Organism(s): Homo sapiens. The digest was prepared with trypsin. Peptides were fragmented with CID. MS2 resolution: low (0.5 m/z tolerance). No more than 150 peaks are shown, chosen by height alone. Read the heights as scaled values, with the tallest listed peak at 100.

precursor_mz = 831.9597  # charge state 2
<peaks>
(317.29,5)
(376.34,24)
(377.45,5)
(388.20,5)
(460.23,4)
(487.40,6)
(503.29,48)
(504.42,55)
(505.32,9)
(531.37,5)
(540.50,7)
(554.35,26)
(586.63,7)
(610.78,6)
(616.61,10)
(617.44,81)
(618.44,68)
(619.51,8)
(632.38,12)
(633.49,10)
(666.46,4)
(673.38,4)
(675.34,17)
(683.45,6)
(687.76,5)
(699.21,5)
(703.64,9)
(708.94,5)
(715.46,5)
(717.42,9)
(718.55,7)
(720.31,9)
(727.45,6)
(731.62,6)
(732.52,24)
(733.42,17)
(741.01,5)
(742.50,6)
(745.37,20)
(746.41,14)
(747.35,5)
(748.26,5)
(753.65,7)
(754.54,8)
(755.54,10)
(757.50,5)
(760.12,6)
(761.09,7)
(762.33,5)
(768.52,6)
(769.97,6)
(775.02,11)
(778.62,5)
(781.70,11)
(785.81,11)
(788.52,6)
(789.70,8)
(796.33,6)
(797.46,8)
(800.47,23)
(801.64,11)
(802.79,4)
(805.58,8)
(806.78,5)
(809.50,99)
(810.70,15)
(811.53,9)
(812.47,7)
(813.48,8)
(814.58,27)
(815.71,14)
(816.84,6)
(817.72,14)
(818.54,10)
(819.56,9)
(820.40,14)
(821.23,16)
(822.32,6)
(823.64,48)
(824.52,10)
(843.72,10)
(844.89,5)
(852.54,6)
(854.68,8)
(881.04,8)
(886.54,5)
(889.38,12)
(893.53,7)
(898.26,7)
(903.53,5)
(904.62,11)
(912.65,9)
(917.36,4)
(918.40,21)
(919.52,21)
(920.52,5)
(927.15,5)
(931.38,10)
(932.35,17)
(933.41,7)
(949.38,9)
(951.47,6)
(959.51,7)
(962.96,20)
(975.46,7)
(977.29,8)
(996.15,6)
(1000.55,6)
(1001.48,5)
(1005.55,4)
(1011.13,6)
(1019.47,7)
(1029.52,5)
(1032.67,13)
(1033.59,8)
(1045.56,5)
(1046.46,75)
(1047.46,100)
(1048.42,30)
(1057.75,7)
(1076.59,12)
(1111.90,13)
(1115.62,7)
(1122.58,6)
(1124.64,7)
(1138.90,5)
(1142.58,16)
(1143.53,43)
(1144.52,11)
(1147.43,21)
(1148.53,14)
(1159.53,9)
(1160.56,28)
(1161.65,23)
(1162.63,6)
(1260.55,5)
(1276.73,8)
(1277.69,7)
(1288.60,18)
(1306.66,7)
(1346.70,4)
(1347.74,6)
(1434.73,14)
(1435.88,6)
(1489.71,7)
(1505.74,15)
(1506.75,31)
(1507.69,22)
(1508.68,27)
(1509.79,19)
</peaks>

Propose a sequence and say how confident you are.
1. [+229.1629]-SADT[+27.9949]LWDIQK[+229.1629] (90%)

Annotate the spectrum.
b1 at 317.29, y1 at 376.34, y1 M+1 at 377.45, b2 at 388.20, y2-NH3 at 487.40, b3 at 503.29, y2 at 504.42, y2 M+1 at 505.32, y3 at 617.44, b4 at 632.38, y4-NH3 at 715.46, b5-H2O at 727.45, y4 at 732.52, b5 at 745.37, y5 at 918.40, b6 at 931.38, b7 at 1046.46, b8 at 1159.53, y7 at 1160.56, y7 M+1 at 1161.65, y9 at 1346.70

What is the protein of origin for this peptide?
L-lactate dehydrogenase B chain (LDHB, P07195), residues 320 to 329.

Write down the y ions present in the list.
y1, y2, y3, y4, y5, y7 and y9.